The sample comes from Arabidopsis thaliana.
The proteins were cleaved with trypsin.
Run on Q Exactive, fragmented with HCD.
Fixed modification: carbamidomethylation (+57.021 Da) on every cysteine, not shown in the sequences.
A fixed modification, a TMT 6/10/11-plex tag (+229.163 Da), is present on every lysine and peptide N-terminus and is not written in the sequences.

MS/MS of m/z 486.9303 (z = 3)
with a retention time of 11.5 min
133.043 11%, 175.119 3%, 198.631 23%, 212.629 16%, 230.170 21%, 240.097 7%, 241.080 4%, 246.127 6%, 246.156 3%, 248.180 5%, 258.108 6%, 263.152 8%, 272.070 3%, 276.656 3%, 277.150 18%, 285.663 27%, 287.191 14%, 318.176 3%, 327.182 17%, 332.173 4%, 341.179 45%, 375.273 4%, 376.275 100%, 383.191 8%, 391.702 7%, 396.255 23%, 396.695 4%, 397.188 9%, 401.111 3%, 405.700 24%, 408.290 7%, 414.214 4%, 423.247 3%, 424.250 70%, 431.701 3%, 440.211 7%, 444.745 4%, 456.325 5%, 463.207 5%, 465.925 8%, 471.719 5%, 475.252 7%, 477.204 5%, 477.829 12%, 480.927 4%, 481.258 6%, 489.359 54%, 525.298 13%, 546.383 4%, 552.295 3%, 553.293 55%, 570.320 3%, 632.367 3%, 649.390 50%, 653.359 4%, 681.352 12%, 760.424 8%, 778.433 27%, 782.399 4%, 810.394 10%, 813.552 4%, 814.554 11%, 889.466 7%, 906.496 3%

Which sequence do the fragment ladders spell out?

Taking the precursor at m/z 486.9303 with its charge of 3+, we get a neutral mass of 1457.769 Da.

For the y series, read from the C-terminus and start from water plus a proton (19.018):
y1 376.275: +357.257 = K(+229.16)
y2 489.359: +113.084 = L/I
y3 649.390: +160.031 = C(+57.02)
y4 778.433: +129.043 = E
y5 906.496: +128.063 = Q
Remaining mass between the last y ion and MH+: 552.28 = unidentified residues

b-ion ladder, read starting at the N-terminus, from a single proton (1.007):
b1 287.191: +286.184 = G with the terminal +229.16
b2 424.250: +137.059 = H
b3 553.293: +129.043 = E
b4 681.352: +128.059 = Q
b5 810.394: +129.042 = E
From the last b ion to the whole peptide (MH+ - H2O): 630.37 = unidentified residues

GHEQECIK is the matched peptide, and its calculated mass is 1457.770 Da. Caveat: nothing in these steps tells L from I.

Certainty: near certain
Fragment matches: 376.275 y1, 489.359 y2, 649.390 y3, 778.433 y4, 906.496 y5, 287.191 b1, 424.250 b2, 212.629 b2 2+, 553.293 b3, 277.150 b3 2+, 681.352 b4, 341.179 b4 2+, 810.394 b5, 405.700 b5 2+, 632.367 y3-NH3, 760.424 y4-H2O, 889.466 y5-NH3, 444.745 y5-H2O 2+, 332.173 b4-H2O 2+, 396.695 b5-H2O 2+, 397.188 b5-NH3 2+, 477.204 b6-NH3 2+, 396.255 a2, 525.298 a3, 653.359 a4, 782.399 a5, 480.927 precursor-H2O 3+, 481.258 precursor-NH3 3+, 240.097 internal-EQ-H2O, 258.108 internal-EQ, 133.043 immonium C(cam), 230.170 tag ion